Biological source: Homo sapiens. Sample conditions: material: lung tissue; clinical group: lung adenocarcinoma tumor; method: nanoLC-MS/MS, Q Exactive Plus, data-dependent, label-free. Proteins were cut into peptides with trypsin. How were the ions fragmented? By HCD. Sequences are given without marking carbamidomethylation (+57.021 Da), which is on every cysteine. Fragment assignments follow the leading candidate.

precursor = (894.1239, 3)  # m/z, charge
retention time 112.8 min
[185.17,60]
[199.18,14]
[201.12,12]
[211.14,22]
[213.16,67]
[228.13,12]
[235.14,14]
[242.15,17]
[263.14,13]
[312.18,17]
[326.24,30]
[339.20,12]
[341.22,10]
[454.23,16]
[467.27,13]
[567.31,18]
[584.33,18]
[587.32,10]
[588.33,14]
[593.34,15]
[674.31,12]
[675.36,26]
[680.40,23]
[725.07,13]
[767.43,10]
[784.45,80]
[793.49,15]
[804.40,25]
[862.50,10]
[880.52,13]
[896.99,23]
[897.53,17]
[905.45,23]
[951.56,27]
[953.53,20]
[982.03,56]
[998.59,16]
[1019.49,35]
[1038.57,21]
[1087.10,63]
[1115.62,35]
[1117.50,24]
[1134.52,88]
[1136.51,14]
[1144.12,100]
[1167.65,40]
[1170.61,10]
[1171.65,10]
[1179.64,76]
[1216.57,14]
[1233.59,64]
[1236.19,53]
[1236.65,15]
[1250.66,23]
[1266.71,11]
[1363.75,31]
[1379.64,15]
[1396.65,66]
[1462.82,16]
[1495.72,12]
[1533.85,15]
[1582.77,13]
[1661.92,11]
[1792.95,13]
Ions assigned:
312.18: y2
588.33: y4
675.36: y5
804.40: y6
905.45: y7
1019.49: y8
1134.52: y9
1233.59: y10
1396.65: y11
1495.72: y12
211.14: b2
567.31: b5
680.40: b6
793.49: b7
880.52: b8
951.56: b9
1117.50: y9-NH3
1216.57: y10-NH3
1379.64: y11-NH3
1167.65: b11-H2O
1266.71: b12-H2O
339.20: internal PIQ
454.23: internal PIQD
Suggested sequence: LPIQDILSAFSVYVN[+0.9840]NTESYIHR (strong) / LPIQDILSAFSVYVNN[+0.9840]TESYIHR (very weak)
Same sequence; the site is what is uncertain.
PTMs: deamidation on N15 | Calculated mass: 2679.3544 Da | Precursor mass error: -1.7 ppm | Backbone bonds with an ion: 16 of 22 | Protein: Prominin-1 (PROM1, O43490) | Residues: 400-422 | Protein's organism: Homo sapiens | Precursor neutral mass: 2679.350 Da